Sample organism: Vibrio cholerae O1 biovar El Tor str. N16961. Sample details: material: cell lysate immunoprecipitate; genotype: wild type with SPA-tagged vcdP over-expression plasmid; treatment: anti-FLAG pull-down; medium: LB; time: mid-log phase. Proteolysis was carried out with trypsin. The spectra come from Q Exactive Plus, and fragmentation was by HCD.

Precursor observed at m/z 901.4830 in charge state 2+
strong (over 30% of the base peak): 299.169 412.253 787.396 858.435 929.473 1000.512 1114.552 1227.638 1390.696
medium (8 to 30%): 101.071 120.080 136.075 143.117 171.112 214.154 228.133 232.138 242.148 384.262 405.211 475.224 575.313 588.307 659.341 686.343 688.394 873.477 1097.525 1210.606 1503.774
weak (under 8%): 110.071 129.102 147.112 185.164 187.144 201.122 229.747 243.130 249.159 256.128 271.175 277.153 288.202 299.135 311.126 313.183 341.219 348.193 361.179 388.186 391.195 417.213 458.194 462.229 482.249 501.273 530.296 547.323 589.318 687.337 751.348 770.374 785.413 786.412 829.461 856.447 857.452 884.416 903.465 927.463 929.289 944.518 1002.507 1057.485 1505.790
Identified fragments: [(101.071, "immonium Q"), (136.075, "immonium Y"), (143.117, "a2"), (171.112, "b2"), (214.154, "internal-QL-CO"), (228.133, "internal-VQ"), (232.138, "y2"), (242.148, "internal-QL"), (249.159, "internal-LY-CO"), (271.175, "a3"), (277.153, "internal-LY"), (299.169, "b3"), (313.183, "internal-QAI"), (341.219, "internal-VQL"), (361.179, "y3"), (391.195, "internal-YLN"), (405.211, "internal-QLY"), (412.253, "b4"), (458.194, "y4-NH3"), (462.229, "internal-YLNA"), (475.224, "y4"), (547.323, "a5"), (575.313, "b5"), (588.307, "y5"), (659.341, "y6"), (687.337, "y13-NH3^2+"), (688.394, "b6"), (770.374, "y7-NH3"), (785.413, "b7-NH3"), (787.396, "y7"), (856.447, "b8-NH3"), (857.452, "y16-NH3^2+"), (858.435, "y8"), (873.477, "b8"), (929.473, "y9"), (944.518, "b9"), (1000.512, "y10"), (1097.525, "y11-NH3"), (1114.552, "y11"), (1210.606, "y12-NH3"), (1227.638, "y12"), (1390.696, "y13"), (1503.774, "y14")]
Interpretation: AVQLYLNAAAQAINEGR, firm, 99%
Elemental formula: C78H128N24O25
Calculated monoisotopic mass: 1800.9482 Da
Matched intensity: 86%
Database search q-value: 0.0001
Source protein: Small ribosomal subunit protein uS2 (rpsB, Q9KPV2)
Position in protein: 209-225
Organism: Vibrio cholerae
Order taken from the database: A1-V2, G16-R17